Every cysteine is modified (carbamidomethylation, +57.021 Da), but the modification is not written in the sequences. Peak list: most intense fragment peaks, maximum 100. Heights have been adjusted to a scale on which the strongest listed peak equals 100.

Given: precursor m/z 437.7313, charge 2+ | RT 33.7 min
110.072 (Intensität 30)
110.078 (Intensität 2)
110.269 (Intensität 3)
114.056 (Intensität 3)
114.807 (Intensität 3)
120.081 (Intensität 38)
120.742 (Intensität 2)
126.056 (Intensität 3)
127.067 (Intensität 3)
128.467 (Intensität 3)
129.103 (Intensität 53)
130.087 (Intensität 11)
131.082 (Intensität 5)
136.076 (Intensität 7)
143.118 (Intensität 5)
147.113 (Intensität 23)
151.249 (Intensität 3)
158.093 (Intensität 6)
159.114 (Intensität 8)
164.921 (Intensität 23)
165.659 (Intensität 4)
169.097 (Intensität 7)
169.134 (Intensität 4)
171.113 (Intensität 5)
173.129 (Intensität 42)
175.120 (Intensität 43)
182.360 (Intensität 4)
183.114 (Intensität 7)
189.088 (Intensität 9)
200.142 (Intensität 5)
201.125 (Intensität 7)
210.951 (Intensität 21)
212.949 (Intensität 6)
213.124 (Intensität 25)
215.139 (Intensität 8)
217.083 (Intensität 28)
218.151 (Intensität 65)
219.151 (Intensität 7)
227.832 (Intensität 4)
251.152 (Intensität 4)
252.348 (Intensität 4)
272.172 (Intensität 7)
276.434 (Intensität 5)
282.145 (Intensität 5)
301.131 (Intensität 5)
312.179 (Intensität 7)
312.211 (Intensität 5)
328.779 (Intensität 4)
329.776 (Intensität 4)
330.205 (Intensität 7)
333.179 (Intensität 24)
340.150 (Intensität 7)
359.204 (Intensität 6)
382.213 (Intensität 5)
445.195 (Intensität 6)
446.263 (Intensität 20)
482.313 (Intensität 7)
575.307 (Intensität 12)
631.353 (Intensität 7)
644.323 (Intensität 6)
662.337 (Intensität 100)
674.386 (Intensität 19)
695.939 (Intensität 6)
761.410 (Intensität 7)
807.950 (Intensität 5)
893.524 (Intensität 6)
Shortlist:
#1 [Acetyl]-AVSELDAK (prob. 0.99)
Modified residues: acetylation on the N-terminus
Chemical formula: C37H63N9O15
Precursor error: +4.2 ppm
Measured neutral mass: 873.448 Da
Residues the ladder does not order: none
Peak assignments: 147.113 -> y1, 218.151 -> y2, 333.179 -> y3, 446.263 -> y4, 575.307 -> y5, 662.337 -> y6, 761.410 -> y7, 114.056 -> b1, 213.124 -> b2, 129.103 -> y1-H2O, 130.087 -> y1-NH3, 200.142 -> y2-H2O, 201.125 -> y2-NH3, 644.323 -> y6-H2O, 282.145 -> b3-H2O, 445.195 -> int(SELD)

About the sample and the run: Sample from Homo sapiens. Proteins were subjected to digestion with trypsin. Spectra were acquired by HCD fragmentation.